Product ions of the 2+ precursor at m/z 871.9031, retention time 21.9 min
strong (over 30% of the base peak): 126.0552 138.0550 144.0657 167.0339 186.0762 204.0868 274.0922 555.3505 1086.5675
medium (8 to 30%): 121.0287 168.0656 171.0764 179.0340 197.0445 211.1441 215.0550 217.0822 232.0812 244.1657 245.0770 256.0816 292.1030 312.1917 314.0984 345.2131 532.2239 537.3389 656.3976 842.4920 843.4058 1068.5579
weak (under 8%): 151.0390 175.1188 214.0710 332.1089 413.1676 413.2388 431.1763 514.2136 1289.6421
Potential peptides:
1. DESVTPLTPK + O-linked sugar of composition HexNAc1Hex1NeuAc1 (+656.228 Da) (site open) (highly likely, 90%)
Observed mass: 1741.792 Da
Marked peaks:
| m/z | ion |
|---|---|
| 1086.5675 | Y0 |
| 274.0922 | NeuAc-H2O oxonium |
| 204.0868 | HexNAc oxonium |
| 186.0762 | HexNAc-H2O oxonium |
| 555.3505 | y5 |
| 144.0657 | HexNAc fragment oxonium |
| 138.0550 | HexNAc fragment oxonium |
| 244.1657 | y2 |
| 312.1917 | int(TPL) |
| 292.1030 | NeuAc oxonium |
| 345.2131 | y3 |
| 168.0656 | HexNAc-2H2O oxonium |
| 532.2239 | b5 |
| 656.3976 | y6 |
| 245.0770 | b2 |
| 314.0984 | b3-H2O |
| 217.0822 | a2 |
| 842.4920 | y8 |
| 537.3389 | y5-H2O |
| 843.4058 | b8 |
| 211.1441 | int(PL) |
| 514.2136 | b5-H2O |
| 413.2388 | y8-NH3++ |
| 332.1089 | b3 |
| 1289.6421 | Y1 |
| 413.1676 | b4-H2O |
| 431.1763 | b4 |

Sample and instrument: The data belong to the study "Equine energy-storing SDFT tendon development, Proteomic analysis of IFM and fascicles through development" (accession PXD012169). The sample was sourced from Equus caballus. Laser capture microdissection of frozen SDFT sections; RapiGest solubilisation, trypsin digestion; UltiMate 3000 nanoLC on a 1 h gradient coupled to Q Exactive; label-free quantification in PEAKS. The peptides result from digestion with trypsin. The instrument used was Q Exactive.